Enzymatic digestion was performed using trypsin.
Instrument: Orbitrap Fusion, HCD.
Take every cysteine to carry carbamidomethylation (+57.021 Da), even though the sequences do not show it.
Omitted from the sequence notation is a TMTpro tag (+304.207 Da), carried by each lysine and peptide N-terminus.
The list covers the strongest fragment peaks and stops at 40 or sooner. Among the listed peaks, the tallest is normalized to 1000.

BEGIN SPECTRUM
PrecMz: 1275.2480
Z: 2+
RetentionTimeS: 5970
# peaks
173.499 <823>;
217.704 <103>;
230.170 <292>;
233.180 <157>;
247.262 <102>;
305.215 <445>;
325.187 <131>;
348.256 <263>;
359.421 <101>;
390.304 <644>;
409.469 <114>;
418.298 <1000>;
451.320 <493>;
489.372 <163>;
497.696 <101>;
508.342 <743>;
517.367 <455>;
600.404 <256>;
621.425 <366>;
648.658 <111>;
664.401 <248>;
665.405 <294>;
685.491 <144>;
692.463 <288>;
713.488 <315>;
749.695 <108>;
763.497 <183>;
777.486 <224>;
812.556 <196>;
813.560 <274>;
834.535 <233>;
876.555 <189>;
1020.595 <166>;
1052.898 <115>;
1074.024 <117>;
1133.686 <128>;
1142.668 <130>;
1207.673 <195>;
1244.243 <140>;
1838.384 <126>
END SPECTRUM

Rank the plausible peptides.
IVM[+15.9949]LVSENPLLADAAALGK (99%)

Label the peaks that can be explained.
whole tag	305.22
internal NPL	325.19
a1	390.30
b1	418.30
y1	451.32
a2	489.37
y2	508.34
b2	517.37
b3-CH4SO	600.40
y3	621.43
b3	664.40
y4	692.46
b4-CH4SO	713.49
y5	763.50
b4	777.49
b5-CH4SO	812.56
y6	834.54
b5	876.56
y8	1020.60
y9	1133.69
b8-CH4SO	1142.67